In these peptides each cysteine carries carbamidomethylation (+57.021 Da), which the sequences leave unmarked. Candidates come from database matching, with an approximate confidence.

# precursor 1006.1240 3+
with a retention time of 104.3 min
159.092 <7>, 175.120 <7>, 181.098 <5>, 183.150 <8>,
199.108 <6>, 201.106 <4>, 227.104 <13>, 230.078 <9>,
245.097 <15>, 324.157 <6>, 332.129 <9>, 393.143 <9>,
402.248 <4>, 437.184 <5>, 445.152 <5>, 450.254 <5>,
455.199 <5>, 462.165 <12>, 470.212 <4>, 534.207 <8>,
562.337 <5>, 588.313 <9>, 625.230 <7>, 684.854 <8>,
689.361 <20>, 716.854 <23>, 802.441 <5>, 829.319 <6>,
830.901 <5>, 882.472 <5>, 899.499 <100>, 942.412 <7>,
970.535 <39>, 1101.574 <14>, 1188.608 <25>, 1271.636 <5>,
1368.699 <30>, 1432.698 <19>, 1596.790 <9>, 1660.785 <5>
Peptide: NDYSYWLSTPEPMPM[+15.9949]SMAPITGENIR, fair, 65% or NDYSYWLSTPEPMP[+15.9949]MSMAPITGENIR, speculative, 35%
Localization is not certain.
Protein: Collagen alpha-1(IV) chain (COL4A1, P02462)
Protein's organism: Homo sapiens
Neutral mass: 3015.350 Da
Matched peaks (first sequence):
- immonium W, 159.092
- y1, 175.120
- internal TP-H2O, 181.098
- internal TP, 199.108
- internal PE, 227.104
- b2, 230.078
- internal PM[+15.9949], 245.097
- internal PEP, 324.157
- internal PM[+15.9949]S, 332.129
- b3, 393.143
- y3, 402.248
- internal SYW, 437.184
- y8++, 450.254
- internal PEPM, 455.199
- b4-H2O, 462.165
- internal PM[+15.9949]SMA, 534.207
- y5, 588.313
- b5-H2O, 625.230
- y13-CH4SO++, 684.854
- y6, 689.361
- y13++, 716.854
- y7, 802.441
- b6, 829.319
- y15++, 830.901
- y8-NH3, 882.472
- y8, 899.499
- b7, 942.412
- y9, 970.535
- y10, 1101.574
- y11, 1188.608
- y13-CH4SO, 1368.699
- y13, 1432.698
- y15-CH4SO, 1596.790
- y15, 1660.785

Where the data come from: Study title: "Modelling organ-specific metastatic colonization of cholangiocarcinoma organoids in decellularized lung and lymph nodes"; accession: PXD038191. The material is from Homo sapiens. Decellularized scaffolds homogenized, reduced, alkylated, PNGase F and trypsin digested, C18 stage-tip desalted; nanoLC 90 min gradient, Orbitrap Fusion Lumos, HCD data-dependent acquisition, label-free. Sample details: material: decellularized lung tissue. Protein digestion was performed with trypsin. How were the spectra acquired? On Orbitrap Fusion Lumos, using HCD.